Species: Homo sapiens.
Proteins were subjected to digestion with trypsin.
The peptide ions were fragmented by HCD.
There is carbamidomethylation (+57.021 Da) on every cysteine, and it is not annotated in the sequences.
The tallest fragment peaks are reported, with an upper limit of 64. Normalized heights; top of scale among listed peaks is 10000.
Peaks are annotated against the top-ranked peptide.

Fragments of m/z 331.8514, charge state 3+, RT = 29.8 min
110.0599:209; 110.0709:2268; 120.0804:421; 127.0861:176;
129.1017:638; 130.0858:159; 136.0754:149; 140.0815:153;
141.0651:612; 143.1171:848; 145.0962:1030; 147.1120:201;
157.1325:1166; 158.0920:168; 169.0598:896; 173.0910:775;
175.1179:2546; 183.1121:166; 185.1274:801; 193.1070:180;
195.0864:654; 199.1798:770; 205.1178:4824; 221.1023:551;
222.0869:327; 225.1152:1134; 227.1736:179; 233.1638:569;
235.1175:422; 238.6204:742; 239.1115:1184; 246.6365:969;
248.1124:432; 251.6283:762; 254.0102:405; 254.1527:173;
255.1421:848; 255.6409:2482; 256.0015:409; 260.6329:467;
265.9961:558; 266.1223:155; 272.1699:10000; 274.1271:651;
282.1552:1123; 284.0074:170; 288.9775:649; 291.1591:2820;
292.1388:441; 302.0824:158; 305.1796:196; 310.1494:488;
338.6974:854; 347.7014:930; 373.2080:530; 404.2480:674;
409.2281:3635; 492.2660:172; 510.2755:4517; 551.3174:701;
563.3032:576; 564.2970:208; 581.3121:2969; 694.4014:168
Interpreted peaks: y1 (175.1179), y2 (272.1699), y3 (409.2281), y3++ (205.1178), y4 (510.2755), y4++ (255.6409), y5 (581.3121), y5++ (291.1591), y6 (694.4014), y6++ (347.7014), y1-NH3 (158.0920), y2-NH3 (255.1421), y4-H2O (492.2660), y4-H2O++ (246.6365), y5-H2O (563.3032), y5-H2O++ (282.1552), y6-H2O++ (338.6974), b2-H2O (169.0598), int AT-CO (145.0962), int LA-CO (157.1325), int AT (173.0910), int LA (185.1274), int LL-CO (199.1798), int TH-H2O (221.1023), int LL (227.1736), int HP (235.1175), int TH (239.1115), int ATH-H2O (292.1388), int ATH (310.1494), H immonium (110.0709)
Peptide: EGLLATHPR
Match confidence: 99%
Molecular formula: C43H72N14O13
Precursor error: -8.0 ppm
Protein: Microtubule-associated protein 1S (MAP1S, Q66K74)
Protein positions: 485-493
Measured neutral mass: 992.532 Da
Residues whose order the peaks leave open: E1-L3